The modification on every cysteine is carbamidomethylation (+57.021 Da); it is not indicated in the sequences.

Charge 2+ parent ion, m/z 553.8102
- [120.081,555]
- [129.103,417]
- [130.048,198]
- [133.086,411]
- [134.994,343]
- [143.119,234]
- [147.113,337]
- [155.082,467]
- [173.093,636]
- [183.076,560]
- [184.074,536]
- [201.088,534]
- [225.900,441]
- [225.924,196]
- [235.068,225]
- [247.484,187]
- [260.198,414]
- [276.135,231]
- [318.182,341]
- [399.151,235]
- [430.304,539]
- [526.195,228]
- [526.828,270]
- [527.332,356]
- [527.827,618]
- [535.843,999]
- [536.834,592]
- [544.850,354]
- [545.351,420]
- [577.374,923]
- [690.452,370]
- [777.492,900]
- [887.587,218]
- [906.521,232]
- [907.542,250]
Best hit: EAESIFGILK
Conf.: near certain
Other possibilities: -
Elemental formula: C51H83N11O16 | Calculated monoisotopic mass: 1105.6019 Da | Mass error: +3.5 ppm | Intensity explained: 46% | Bonds covered: 7 of 9 | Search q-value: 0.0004 | Observed mass: 1105.606 Da | Residues the ladder does not order: E1-A2, G7-I8
Peak identities: 120.08 -> imm(F), 129.10 -> y1-H2O, 147.11 -> y1, 173.09 -> a2, 183.08 -> b2-H2O, 201.09 -> b2, 260.20 -> y2, 318.18 -> internal IFG, 399.15 -> b4-H2O, 430.30 -> y4, 577.37 -> y5, 690.45 -> y6, 777.49 -> y7

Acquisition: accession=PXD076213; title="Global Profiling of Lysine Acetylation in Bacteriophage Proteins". Proteins were proteolysed with trypsin. Spectra were acquired by HCD fragmentation; the instrument was Q Exactive HF.